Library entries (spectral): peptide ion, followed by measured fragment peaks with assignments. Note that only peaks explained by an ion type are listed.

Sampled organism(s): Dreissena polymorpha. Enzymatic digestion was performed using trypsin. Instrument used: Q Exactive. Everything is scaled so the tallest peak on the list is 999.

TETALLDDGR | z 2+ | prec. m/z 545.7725
84.0447	201	E-H2O immonium
86.0969	999	L/I immonium
102.0550	120	E immonium
145.0971	143	int TA-CO
158.0924	94	y1-NH3+
173.0917	168	int TA
175.1188	324	y1+
203.1023	962	a2+
213.0865	60	b2-H2O+
231.0974	656	b2+
232.1401	758	y2+
286.1773	100	int TAL
314.1331	216	b3-H2O+
332.1440	139	b3+
347.1678	358	y3+
385.1696	118	b4-H2O+
462.1935	278	y4+
575.2785	553	y5+
688.3627	485	y6+
759.3989	387	y7+
860.4476	579	y8+
Match confidence: 99%

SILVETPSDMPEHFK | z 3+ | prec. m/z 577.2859
120.0808	299	F immonium
129.1022	224	y1-H2O+
130.0865	70	y1-NH3+
147.1125	100	y1+
173.1283	999	a2+
185.0914	74	int PS
185.1646	325	int LV-CO
201.1231	420	b2+
213.1596	161	int LV
229.1175	130	int VE
294.1803	65	y2+
300.1176	100	int PSD
314.2068	115	b3+
364.1599	49	int PEH
431.2397	108	y3+
544.2464	165	y9++
657.3335	305	y5+
788.3795	135	y6+
903.4069	92	y7+
990.4393	124	y8+
1087.4879	313	y9+
1188.5375	52	y10+
Match confidence: 99%

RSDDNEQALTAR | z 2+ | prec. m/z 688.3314
157.1075	71	y1-H2O+
158.0913	96	y1-NH3+
175.1188	651	y1+
330.1747	59	y3-NH3+
359.1659	350	b3+
457.1628	176	b4-NH3+
474.1933	584	b4+
565.7623	57	b10++
659.3823	181	y6+
679.3240	219	parent-H2O++
679.8198	999	parent-NH3++
717.2688	70	b6+
845.3354	64	b7+
902.4711	649	y8+
916.3657	226	b8+
1017.4857	256	y9+
1029.4465	110	b9+
1201.5408	103	b11+
1219.5542	168	y11+
Match confidence: 99%

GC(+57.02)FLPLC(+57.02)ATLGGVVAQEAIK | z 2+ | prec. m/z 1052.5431
147.1130	136	y1+
183.1491	231	int LP-CO
201.0871	111	int EA
211.1441	128	int LP
218.0595	831	b2+
228.1345	171	int LGG
365.1278	933	b3+
371.1761	273	int PLC(+57.02)
659.3771	277	y6+
758.4460	195	y7+
914.5364	203	y9+
971.5541	632	y10+
1084.6482	228	y11+
1185.6931	269	y12+
1256.7275	303	y13+
1416.7454	346	y14+
1626.8892	999	y16+
Match confidence: 90%